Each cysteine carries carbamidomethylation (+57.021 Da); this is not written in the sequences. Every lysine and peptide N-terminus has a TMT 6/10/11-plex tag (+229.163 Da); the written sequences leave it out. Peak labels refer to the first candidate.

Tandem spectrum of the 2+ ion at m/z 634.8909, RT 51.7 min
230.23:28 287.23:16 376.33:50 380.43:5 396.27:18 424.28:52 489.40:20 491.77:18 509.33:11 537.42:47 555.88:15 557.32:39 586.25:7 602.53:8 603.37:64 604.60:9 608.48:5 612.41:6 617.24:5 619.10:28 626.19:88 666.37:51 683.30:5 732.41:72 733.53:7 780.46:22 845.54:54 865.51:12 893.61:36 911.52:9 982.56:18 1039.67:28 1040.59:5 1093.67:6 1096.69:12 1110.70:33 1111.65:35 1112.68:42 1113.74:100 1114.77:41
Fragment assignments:
376.33 → y1
489.40 → y2
603.37 → y3
732.41 → y4
845.54 → y5
982.56 → y6
491.77 → y6(2+)
287.23 → b1
424.28 → b2
537.42 → b3
666.37 → b4
780.46 → b5
893.61 → b6
396.27 → a2
509.33 → a3
865.51 → a6
626.19 → precursor-H2O(2+)
733.53 → y4 13C
Potential peptides:
* GHIENLK - 99%
Elemental formula: C51[13C]8H99N13[15N]2O15
Calculated monoisotopic mass: 1267.7654 Da
Matched intensity: 58%
From protein: Arsenite methyltransferase (PAPYR_6940, A0ABQ8UHB6)
Location: 165-171
Species: Paratrimastix pyriformis
Measured neutral mass: 1267.767 Da

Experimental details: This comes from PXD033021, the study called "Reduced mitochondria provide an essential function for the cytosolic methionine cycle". The material is from Paratrimastix pyriformis. Experimental condition: material: cells; tmt channels: differential centrifugation subcellular fractions (LOPIT). Peptides were produced with trypsin as the protease. MS/MS on Orbitrap Fusion, fragmentation by CID. The fragment scans are low resolution (about ±0.5 m/z).